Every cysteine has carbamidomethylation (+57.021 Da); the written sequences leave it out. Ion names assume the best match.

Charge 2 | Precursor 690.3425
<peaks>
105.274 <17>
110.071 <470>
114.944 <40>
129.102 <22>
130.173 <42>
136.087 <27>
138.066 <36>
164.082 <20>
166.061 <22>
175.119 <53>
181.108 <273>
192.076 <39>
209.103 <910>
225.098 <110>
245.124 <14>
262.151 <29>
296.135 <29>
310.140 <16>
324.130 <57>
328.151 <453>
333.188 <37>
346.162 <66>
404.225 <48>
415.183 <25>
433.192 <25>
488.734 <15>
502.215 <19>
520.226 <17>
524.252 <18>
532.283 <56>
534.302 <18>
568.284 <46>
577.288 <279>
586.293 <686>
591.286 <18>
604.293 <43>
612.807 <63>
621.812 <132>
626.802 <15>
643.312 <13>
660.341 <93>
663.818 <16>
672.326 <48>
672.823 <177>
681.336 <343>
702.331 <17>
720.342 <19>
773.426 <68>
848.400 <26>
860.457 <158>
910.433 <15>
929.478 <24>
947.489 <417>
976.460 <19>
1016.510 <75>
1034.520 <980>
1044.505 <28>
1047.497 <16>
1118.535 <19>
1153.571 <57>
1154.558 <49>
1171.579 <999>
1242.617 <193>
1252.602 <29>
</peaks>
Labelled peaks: 175.119 = y1; 262.151 = y2; 333.188 = y3; 404.225 = y4; 532.283 = y5; 660.341 = y6; 773.426 = y7; 860.457 = y8; 947.489 = y9; 1034.520 = y10; 1171.579 = y11; 586.293 = y11(2+); 1242.617 = y12; 621.812 = y12(2+); 209.103 = b2; 346.162 = b3; 433.192 = b4; 520.226 = b5; 720.342 = b7; 848.400 = b8; 976.460 = b9; 488.734 = b9(2+); 1047.497 = b10; 524.252 = b10(2+); 1118.535 = b11; 245.124 = y2-NH3; 643.312 = y6-NH3; 929.478 = y9-H2O; 1016.510 = y10-H2O; 1153.571 = y11-H2O; 1154.558 = y11-NH3; 577.288 = y11-H2O(2+); 612.807 = y12-H2O(2+); 328.151 = b3-H2O; 415.183 = b4-H2O; 502.215 = b5-H2O; 702.331 = b7-H2O; 181.108 = a2; 681.336 = precursor-H2O(2+); 225.098 = int(HS); 296.135 = int(AHS); 110.071 = immonium H
Sequences that fit:
1) HAHSSSLQQAASR (0.99)
Precursor error: +0.2 ppm
Explained intensity: 90%
Measured neutral mass: 1378.670 Da

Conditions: Origin (species): Homo sapiens. Experimental condition: material: right atrium biopsy; clinical group: mitral valve regurgitation; fraction: 9. Proteolytic enzyme: trypsin. The peptide ions were fragmented by HCD; the mass spectrometer was Q Exactive.